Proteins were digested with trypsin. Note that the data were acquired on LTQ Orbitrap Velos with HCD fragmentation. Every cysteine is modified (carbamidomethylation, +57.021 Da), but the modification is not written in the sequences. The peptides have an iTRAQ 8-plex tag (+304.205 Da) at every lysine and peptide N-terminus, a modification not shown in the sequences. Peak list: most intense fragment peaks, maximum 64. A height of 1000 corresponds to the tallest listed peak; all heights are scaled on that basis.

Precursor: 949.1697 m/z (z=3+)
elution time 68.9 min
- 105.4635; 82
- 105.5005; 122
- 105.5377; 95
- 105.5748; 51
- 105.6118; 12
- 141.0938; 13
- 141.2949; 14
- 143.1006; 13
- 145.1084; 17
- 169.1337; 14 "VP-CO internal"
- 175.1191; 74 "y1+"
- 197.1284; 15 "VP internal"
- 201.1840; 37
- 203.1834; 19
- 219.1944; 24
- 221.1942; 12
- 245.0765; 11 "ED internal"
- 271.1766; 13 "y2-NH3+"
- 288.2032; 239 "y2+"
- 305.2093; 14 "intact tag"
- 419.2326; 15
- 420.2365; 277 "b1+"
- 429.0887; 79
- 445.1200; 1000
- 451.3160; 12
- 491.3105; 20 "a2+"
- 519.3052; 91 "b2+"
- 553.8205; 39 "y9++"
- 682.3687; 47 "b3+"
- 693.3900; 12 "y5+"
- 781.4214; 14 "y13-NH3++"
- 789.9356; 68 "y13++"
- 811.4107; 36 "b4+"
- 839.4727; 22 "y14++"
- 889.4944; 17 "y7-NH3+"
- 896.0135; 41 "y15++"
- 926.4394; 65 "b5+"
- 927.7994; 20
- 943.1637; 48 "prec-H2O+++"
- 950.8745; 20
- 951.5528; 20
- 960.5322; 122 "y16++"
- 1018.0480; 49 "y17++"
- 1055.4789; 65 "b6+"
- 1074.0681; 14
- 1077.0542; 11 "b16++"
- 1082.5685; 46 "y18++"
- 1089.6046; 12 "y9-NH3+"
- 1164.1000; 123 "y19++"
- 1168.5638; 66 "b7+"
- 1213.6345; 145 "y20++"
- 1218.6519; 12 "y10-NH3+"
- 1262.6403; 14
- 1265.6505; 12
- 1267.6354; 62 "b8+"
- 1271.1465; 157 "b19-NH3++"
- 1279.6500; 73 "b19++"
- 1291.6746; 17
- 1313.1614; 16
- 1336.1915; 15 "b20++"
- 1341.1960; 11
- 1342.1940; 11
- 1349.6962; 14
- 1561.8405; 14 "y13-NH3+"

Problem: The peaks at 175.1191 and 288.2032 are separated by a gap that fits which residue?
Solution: The gap amounts to 113.0841; the matching residue is leucine or isoleucine (L/I) at residue mass 113.0841.

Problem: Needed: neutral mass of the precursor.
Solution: M = (m/z − 1.00728) × 3 = 2844.487 Da.

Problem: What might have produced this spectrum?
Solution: DVYEDELVPVFETVGRIYELR - 99%